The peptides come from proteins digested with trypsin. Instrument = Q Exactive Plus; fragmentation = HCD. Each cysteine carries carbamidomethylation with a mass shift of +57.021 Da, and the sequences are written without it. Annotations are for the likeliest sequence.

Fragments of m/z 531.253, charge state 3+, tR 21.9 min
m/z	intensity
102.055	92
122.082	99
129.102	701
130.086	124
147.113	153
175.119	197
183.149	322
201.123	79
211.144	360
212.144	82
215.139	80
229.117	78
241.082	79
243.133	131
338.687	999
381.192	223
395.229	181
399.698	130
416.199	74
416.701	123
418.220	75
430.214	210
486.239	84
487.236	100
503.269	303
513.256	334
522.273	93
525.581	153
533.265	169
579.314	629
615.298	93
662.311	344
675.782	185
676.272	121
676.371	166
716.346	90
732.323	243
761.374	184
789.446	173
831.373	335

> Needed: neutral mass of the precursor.
A neutral mass of 1590.737 Da follows from (m/z − 1.00728) × 3.

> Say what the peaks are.
- 147.113: y(1)
- 533.265: y(4)
- 662.311: y(5)
- 761.374: y(6)
- 381.192: y(6)++
- 675.782: y(11)++
- 732.323: y(12)++
- 615.298: b(5)
- 716.346: b(6)
- 831.373: b(7)
- 129.102: y(1)-H2O
- 130.086: y(1)-NH3
- 525.581: precursor-NH3+++
- 102.055: Imm-E

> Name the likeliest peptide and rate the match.
KLEEDTDVEDRDK
Certainty: 99%